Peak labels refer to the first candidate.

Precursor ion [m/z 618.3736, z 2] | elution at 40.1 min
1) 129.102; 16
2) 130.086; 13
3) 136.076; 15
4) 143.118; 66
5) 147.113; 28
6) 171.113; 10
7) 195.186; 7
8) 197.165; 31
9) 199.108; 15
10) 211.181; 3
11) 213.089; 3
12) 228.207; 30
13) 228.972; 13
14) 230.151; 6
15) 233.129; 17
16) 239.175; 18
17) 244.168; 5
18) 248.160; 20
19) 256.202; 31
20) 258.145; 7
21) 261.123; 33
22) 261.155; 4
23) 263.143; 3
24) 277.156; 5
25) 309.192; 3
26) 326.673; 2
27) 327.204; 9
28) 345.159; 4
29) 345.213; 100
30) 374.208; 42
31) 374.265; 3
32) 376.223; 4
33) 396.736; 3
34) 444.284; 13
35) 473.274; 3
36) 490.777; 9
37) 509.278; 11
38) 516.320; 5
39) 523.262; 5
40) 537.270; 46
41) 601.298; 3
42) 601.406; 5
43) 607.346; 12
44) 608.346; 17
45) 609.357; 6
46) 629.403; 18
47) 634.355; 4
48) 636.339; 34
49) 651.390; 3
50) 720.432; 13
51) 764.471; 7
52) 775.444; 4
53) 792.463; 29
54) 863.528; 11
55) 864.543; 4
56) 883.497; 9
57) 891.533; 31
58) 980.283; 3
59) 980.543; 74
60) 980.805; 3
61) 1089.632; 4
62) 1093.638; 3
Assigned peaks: 147.113 [y1], 248.160 [y2], 345.213 [y3], 444.284 [y4], 607.346 [y5], 720.432 [y6], 883.497 [y7], 980.543 [y8], 490.777 [y8++], 1093.638 [y9], 256.202 [b2], 516.320 [b4], 629.403 [b5], 792.463 [b6], 396.736 [b6++], 891.533 [b7], 1089.632 [b9], 129.102 [y1-H2O], 130.086 [y1-NH3], 230.151 [y2-H2O], 327.204 [y3-H2O], 239.175 [b2-NH3], 775.444 [b6-NH3], 228.207 [a2], 601.406 [a5], 764.471 [a6], 609.357 [precursor-H2O++], 171.113 [int. PT-CO], 199.108 [int. PT], 233.129 [int. PY-CO], 261.123 [int. PY], 277.156 [int. YI], 374.208 [int. IPY], 376.223 [int. IYV], 473.274 [int. IYVP], 537.270 [int. PYIY], 636.339 [int. PYIYV], 136.076 [Y immonium]
Call: K(+14.02)IPYIYVPTK
Confidence: fairly confident
Other candidates: none found
Formula: C62H98N12O14; Bonds covered: 9 of 9; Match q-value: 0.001; Measured neutral mass: 1234.733 Da; Stretches of unproven order: none

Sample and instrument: Conditions of this sample: organism: Metallosphaera javensis and Candidatus Micrarchaeota ARM-1; material: whole cells; treatment: co-culture with symbiont ARM-1. Cleaved with trypsin. Instrument: Orbitrap Exploris 480; fragmentation: HCD.